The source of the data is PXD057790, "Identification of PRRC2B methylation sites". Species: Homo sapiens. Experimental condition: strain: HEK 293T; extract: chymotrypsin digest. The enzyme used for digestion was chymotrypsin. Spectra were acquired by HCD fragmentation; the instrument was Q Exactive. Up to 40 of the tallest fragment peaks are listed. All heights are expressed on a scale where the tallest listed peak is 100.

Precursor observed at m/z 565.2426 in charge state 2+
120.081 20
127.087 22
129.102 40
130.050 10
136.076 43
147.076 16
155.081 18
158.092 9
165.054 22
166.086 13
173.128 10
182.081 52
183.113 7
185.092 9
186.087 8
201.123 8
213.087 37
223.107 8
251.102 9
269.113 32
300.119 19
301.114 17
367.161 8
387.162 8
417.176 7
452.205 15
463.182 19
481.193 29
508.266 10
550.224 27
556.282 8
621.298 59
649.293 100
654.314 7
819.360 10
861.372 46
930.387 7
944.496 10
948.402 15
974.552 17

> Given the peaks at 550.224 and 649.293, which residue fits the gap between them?
The observed gap, 99.069, agrees with the residue mass of valine (V), 99.068.

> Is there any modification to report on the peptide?
No.

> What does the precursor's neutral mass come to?
Using (m/z − 1.00728) × 2, the mass is 1128.471 Da.

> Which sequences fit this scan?
#1 DRDYVPDSY	very strong, 99%

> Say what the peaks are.
Y immonium (136.076), y1 (182.081), internal PD-28 (185.092), internal PD (213.087), y2-18 (251.102), y2 (269.113), internal PDS (300.119), b3 (387.162), y4-18 (463.182), y4 (481.193), b4 (550.224), a5 (621.298), b5 (649.293), b7 (861.372), b8-18 (930.387), b8 (948.402)